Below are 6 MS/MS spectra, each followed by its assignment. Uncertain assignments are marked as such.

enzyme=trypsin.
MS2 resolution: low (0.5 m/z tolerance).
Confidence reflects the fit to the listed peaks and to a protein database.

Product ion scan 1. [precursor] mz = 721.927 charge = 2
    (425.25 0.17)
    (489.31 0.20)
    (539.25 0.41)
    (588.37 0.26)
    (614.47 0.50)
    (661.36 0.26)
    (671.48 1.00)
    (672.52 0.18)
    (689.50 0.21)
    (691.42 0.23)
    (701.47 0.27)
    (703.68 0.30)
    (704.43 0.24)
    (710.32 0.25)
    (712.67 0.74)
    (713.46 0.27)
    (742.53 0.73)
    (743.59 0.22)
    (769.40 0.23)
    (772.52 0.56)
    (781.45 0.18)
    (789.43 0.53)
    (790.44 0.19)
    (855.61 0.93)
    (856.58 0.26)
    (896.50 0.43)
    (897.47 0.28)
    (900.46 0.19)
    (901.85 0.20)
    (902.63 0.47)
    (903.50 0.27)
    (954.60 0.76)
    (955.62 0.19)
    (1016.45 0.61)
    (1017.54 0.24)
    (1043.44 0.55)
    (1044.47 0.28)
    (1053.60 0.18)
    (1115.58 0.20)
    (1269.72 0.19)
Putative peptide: FGGQVVLAGNILVR (probable)
Modified residues: none | Calculated mass: 1441.8405 Da
Peak identities:
ion	m/z
b5+	489.31
b6+	588.37
y5+	614.47
y6+	671.48
y6+ iso1	672.52
b7+	701.47
precursor-H2O++	712.67
y7+	742.53
y7+ iso1	743.59
b8+	772.52
y8+	855.61
y8+ iso1	856.58
y9+	954.60
y9+ iso1	955.62
y10+	1053.60

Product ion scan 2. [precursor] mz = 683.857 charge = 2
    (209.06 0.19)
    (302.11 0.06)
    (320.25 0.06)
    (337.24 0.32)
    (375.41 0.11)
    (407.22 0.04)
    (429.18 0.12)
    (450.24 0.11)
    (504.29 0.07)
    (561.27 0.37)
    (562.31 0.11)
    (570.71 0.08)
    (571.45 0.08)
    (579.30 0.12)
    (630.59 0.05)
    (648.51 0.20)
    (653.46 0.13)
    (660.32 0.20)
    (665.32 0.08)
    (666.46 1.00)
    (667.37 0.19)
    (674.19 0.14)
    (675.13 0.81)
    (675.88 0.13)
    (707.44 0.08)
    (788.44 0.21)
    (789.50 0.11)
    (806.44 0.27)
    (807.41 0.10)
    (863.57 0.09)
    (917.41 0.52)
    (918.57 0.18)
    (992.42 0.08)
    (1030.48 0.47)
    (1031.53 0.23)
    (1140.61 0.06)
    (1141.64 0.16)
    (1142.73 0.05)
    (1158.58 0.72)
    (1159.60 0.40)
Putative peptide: AHQIEQVGESLR (secure)
Modified residues: none | Calculated mass: 1365.7001 Da
Peak identities:
ion	m/z
b2+	209.06
b3-NH3+	320.25
b3+	337.24
b4+	450.24
y4+	504.29
y5+	561.27
b5+	579.30
y11++	648.51
y6+	660.32
precursor-H2O++	675.13
b6+	707.44
y7+	788.44
y7+ iso1	789.50
b7+	806.44
b7+ iso1	807.41
y8+	917.41
y8+ iso1	918.57
b9+	992.42
y9+	1030.48
y9+ iso1	1031.53
y10-H2O+	1140.61
y10-NH3+	1141.64
y10-NH3+ iso1	1142.73
y10+	1158.58
y10+ iso1	1159.60

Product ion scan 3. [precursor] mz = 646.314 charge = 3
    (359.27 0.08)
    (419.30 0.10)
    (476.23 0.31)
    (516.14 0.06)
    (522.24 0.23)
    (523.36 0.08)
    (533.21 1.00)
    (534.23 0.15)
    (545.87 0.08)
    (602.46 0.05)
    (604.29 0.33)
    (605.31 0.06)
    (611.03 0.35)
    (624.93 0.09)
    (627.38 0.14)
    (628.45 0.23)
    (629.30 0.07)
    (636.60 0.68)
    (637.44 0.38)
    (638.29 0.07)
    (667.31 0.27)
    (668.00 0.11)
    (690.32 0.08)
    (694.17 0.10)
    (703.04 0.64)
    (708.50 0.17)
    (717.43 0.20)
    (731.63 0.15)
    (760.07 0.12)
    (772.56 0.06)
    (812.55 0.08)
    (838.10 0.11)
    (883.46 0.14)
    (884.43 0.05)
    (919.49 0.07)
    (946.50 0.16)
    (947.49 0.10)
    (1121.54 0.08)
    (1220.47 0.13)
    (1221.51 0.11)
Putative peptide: VYMQPASEGTGVIAGGPM(+15.99)R (secure)
Modified residues: oxidation on M18 | Calculated mass: 1935.9183 Da
Peak identities:
ion	m/z
y7++	359.27
y3+	419.30
y4+	476.23
b4+	522.24
b4+ iso1	523.36
y5+	533.21
y5+ iso1	534.23
y6+	604.29
y6+ iso1	605.31
b12++	611.03
b13++	667.31
b6+	690.32
b14++	703.04
y15++	708.50
y7+	717.43
b15++	731.63
b16++	760.07
y16++	772.56
y17++	838.10
y18++	919.49
b11+	1121.54
b12+	1220.47
b12+ iso1	1221.51

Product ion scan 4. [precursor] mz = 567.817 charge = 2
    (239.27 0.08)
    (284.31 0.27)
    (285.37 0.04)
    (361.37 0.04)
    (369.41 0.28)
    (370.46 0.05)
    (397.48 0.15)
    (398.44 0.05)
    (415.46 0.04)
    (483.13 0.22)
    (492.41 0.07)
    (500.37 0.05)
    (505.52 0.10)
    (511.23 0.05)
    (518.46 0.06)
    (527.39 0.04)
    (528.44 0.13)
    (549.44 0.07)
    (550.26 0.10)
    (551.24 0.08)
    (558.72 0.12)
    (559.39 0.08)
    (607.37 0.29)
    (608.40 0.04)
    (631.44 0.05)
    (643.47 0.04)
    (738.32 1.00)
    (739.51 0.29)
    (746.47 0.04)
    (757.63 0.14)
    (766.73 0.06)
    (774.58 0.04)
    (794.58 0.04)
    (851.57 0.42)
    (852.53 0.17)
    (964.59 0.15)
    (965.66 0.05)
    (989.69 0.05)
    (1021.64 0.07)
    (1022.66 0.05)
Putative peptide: LGLLMDMTLK (secure)
Modified residues: none | Calculated mass: 1133.6188 Da
Peak identities:
ion	m/z
b3+	284.31
y3+	361.37
a4+	369.41
b4+	397.48
b4+ iso1	398.44
y8++	483.13
y4+	492.41
a5+	500.37
b5+	528.44
precursor-H2O++	558.72
y5+	607.37
y5+ iso1	608.40
b6+	643.47
y6+	738.32
y6+ iso1	739.51
a7+	746.47
b7+	774.58
y7+	851.57
y7+ iso1	852.53
y8+	964.59
y8+ iso1	965.66
y9+	1021.64
y9+ iso1	1022.66

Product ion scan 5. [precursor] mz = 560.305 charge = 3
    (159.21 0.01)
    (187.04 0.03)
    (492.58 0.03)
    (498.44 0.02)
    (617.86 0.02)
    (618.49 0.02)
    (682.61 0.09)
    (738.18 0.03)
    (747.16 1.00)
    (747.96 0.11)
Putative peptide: SVEEALNILSFSNKK (uncertain)
Peak identities:
ion	m/z
b2+	187.04
y12++	682.61
y13-H2O++	738.18
y13++	747.16

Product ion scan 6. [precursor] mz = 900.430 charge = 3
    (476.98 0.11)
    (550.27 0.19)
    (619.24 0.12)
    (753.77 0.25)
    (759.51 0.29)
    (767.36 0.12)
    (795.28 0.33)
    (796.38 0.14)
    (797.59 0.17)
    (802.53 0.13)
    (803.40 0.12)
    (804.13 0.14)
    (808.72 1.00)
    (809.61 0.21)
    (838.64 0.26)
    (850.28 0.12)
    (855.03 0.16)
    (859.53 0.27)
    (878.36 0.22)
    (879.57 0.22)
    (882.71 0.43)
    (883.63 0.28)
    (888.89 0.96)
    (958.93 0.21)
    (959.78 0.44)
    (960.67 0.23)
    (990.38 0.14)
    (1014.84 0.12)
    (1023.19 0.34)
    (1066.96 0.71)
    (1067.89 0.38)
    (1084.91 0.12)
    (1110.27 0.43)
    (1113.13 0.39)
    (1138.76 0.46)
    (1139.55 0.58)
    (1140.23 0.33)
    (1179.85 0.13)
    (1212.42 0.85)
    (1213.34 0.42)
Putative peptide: EFFGSSQLSQFM(+15.99)DQVNPLSGVTHK (probable)
Modified residues: oxidation on M12 | Calculated mass: 2698.2697 Da
Peak identities:
ion	m/z
y9++	476.98
b5-H2O+	550.27
y21+++	759.51
y14++	795.28
y22+++	808.72
y8+	838.64
b8-H2O+	878.36
y17++	958.93
y18++	1023.19
y19++	1066.96
y20++	1110.27
y21++	1138.76
y11+	1179.85
y22++	1212.42